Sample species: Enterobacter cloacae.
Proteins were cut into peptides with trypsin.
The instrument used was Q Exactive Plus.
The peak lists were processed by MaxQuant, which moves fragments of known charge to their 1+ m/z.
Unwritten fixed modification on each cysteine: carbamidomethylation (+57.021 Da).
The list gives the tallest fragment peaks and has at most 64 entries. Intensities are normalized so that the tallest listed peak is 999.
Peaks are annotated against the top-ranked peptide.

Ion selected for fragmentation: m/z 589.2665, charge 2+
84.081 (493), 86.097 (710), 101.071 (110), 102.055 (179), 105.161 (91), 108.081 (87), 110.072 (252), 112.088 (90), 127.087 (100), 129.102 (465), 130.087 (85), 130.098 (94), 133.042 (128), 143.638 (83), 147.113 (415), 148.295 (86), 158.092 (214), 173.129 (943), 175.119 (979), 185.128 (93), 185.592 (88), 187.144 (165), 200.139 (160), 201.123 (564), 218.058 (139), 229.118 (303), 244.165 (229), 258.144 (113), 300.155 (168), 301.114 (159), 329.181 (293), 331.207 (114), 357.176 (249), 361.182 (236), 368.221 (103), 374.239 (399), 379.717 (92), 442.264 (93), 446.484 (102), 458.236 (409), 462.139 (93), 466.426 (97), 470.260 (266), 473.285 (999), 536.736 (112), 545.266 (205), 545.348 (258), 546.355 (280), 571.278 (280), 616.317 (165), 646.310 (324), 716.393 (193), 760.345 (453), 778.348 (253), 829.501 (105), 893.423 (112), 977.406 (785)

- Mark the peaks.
  y1 175.119, y3 361.182, y4 458.236, y5 545.266, y6 646.310, y7 760.345, y9 977.406, b2 201.123, b3 258.144, y1-NH3 158.092, y10-H2O++ 536.736, a2 173.129, int. GC 218.058, immonium L/I 86.097, immonium E 102.055, immonium R-NH3 112.088, immonium C(cam) 133.042

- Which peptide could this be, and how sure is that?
  SLGCNTSPGER (prob. 99%)

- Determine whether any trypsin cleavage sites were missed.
  It has none.